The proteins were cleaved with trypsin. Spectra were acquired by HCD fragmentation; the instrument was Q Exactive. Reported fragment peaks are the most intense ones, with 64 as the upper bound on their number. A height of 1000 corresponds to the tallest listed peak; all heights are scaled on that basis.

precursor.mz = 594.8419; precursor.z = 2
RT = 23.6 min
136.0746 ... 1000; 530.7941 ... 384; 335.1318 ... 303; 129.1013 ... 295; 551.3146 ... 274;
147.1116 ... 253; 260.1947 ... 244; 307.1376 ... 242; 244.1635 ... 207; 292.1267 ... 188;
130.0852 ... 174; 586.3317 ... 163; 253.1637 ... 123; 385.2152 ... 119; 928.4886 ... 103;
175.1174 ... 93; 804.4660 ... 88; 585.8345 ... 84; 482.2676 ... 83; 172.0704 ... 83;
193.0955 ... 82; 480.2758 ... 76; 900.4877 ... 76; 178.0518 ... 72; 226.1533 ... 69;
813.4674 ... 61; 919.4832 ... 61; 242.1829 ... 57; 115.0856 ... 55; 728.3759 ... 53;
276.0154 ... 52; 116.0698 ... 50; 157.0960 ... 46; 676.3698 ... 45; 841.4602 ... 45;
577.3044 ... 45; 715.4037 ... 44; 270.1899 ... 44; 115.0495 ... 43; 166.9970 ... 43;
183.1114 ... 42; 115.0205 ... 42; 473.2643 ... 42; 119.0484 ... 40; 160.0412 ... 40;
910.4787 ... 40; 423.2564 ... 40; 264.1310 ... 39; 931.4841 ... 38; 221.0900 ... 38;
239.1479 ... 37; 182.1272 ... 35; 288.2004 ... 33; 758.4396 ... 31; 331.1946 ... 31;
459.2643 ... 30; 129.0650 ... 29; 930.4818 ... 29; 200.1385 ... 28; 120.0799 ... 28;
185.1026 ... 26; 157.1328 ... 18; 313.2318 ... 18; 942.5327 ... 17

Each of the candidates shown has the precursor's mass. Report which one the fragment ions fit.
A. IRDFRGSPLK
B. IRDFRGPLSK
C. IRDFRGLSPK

Candidate C.

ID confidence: firm
Peak annotations: 147.1116 y1, 244.1635 y2, 331.1946 y3, 804.4660 y7, 919.4832 y8, 270.1899 b2, 385.2152 b3, 473.2643 b8²⁺, 129.1013 y1-H2O, 130.0852 y1-NH3, 226.1533 y2-H2O, 253.1637 b2-NH3, 728.3759 b6-NH3, 841.4602 b7-NH3, 928.4886 b8-NH3, 585.8345 p-H2O²⁺, 586.3317 p-NH3²⁺, 120.0799 imm. F